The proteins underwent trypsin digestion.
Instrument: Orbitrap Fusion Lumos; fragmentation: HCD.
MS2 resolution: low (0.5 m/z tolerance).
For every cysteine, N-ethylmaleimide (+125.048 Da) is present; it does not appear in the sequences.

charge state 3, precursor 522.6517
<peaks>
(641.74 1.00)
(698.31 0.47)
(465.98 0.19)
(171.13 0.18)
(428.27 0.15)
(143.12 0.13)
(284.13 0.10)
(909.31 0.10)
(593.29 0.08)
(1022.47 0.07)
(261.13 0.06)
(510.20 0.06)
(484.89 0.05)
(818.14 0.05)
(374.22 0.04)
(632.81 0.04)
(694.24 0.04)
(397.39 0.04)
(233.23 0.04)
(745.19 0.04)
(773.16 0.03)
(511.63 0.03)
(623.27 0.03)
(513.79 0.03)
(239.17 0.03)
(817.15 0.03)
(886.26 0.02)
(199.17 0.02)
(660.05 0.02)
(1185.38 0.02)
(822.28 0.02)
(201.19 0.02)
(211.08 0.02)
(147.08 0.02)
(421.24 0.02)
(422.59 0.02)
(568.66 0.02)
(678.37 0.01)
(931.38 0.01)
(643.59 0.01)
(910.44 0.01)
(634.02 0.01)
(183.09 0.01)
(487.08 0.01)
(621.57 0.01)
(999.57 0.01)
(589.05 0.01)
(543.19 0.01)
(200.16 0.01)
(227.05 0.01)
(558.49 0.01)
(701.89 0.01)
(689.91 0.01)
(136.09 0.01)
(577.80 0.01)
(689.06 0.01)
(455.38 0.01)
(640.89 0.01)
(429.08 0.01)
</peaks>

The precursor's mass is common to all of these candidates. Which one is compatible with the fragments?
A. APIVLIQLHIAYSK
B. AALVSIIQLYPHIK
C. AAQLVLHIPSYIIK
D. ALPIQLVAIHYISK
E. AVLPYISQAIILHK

Choose E, AVLPYISQAIILHK.

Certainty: 0.99
Peak identities: y11++ or b12++ 641.74; y12++ 698.31; y12+++ 465.98; b2+ 171.13; y2+ or b3+ 284.13; y8+ 909.31; y10++ 593.29; y9+ 1022.47; y4+ 510.20; y6+ 694.24; y9++ 511.63; y5+ 623.27; y3++ 199.17; y8+ isotope 910.44